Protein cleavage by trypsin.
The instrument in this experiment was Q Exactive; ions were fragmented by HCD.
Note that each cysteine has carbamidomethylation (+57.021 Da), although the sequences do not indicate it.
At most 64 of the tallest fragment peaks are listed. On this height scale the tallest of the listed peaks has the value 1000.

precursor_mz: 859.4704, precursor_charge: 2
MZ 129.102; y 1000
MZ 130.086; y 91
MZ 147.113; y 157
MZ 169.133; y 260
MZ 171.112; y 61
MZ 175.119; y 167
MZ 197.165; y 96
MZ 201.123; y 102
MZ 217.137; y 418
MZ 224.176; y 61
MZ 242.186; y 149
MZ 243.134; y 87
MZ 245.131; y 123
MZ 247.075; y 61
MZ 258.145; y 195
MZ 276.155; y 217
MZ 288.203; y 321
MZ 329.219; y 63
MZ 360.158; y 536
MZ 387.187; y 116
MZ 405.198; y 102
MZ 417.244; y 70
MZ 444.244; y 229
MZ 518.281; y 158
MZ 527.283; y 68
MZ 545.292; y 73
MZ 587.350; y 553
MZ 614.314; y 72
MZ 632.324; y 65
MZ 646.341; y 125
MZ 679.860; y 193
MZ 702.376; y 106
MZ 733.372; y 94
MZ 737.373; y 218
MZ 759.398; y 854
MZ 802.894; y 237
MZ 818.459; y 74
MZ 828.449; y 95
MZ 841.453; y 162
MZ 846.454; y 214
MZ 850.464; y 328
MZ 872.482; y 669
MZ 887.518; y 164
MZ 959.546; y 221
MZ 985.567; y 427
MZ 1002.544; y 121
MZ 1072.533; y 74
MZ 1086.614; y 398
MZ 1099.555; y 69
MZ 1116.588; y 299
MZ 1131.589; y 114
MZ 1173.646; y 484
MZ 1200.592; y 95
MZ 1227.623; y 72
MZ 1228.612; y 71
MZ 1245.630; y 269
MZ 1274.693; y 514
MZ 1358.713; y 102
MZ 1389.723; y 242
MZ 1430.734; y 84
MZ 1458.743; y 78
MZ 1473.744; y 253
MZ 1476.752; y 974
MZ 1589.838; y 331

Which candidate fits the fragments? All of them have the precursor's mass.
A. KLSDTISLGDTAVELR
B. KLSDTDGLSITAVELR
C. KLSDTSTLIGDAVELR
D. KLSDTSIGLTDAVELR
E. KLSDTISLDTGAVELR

KLSDTSTLIGDAVELR, labeled C. The b and y ion matches total 15 for A, 15 for B, 24 for C, 18 for D and 15 for E.

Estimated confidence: very strong, 99%
Fragment assignments: y14 1476.752, y7 759.398, y8 872.482, y5 587.350, y12 1274.693, y11 1173.646, y9 985.567, y10 1086.614, y15 1589.838, prec-H2O²⁺ 850.464, y2 288.203, y13 1389.723, b4 444.244, b9 959.546, b8 846.454, y1 175.119, b2 242.186, b11 1131.589, y6 702.376, LS internal 201.123, b8-H2O 828.449, b7 733.372, EL internal 243.134, b14 1430.734, y14-H2O 1458.743, a8 818.459, b5 545.292, b6-H2O 614.314, y3 417.244, b5-H2O 527.283, b6 632.324, b3 329.219, b2-H2O 224.176, IG internal 171.112